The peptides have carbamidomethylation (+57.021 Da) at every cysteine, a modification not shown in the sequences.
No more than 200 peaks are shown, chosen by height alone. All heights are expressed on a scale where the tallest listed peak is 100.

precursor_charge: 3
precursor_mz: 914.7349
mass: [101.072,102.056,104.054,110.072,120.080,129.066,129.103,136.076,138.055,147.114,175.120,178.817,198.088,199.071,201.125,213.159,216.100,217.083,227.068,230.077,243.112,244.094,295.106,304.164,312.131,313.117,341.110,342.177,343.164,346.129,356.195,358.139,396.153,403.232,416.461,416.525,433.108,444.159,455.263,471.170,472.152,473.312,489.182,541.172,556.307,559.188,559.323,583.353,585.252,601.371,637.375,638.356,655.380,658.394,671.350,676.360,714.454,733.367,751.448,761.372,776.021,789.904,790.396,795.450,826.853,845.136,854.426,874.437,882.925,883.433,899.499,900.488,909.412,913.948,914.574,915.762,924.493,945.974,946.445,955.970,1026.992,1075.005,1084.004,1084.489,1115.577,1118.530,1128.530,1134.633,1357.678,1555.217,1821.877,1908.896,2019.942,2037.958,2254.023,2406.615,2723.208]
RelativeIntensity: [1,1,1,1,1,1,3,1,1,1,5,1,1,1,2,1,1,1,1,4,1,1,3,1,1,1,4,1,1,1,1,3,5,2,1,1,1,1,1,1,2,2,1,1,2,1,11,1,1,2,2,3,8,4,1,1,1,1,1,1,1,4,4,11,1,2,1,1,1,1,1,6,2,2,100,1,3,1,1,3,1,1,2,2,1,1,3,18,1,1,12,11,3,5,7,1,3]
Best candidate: QS[Formyl]NMSEESGGEGGDTNPLEHVGVVER 65%; or [Formyl]-QSNMSEESGGEGGDTNPLEHVGVVER 5%
Same sequence; the site is what is uncertain.
Measured neutral mass: 2741.183 Da
Annotation, assuming the first: 175.120 -> y1 | 304.164 -> y2 | 403.232 -> y3 | 559.323 -> y5 | 658.394 -> y6 | 795.450 -> y7 | 924.493 -> y8 | 1134.633 -> y10 | 789.904 -> y15++ | 854.426 -> y16++ | 882.925 -> y17++ | 1821.877 -> y18 | 1908.896 -> y19 | 2037.958 -> y20 | 1084.004 -> y21++ | 2254.023 -> y22 | 244.094 -> b2 | 358.139 -> b3 | 489.182 -> b4 | 946.445 -> y19-NH3++ | 2019.942 -> y20-H2O | 1075.005 -> y21-H2O++ | 1118.530 -> y22-H2O++ | 227.068 -> b2-NH3 | 341.110 -> b3-NH3 | 471.170 -> b4-H2O | 472.152 -> b4-NH3 | 559.188 -> b5-NH3 | 101.072 -> a1 | 216.100 -> a2 | 199.071 -> int SE-H2O | 217.083 -> int SE | 230.077 -> int S[Formyl]N | 346.129 -> int SEE | 102.056 -> E immonium | 104.054 -> M immonium | 110.072 -> H immonium | 883.433 -> y17++ 13C

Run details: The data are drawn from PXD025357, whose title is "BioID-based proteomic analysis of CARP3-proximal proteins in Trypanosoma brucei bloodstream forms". Source organism: Trypanosoma brucei. Recorded for this sample: material: cells; time: bloodstream form. The peptides come from proteins digested with trypsin. Mass spectrometer: Q Exactive. The software merged each recognised isotope cluster into one peak at charge 1.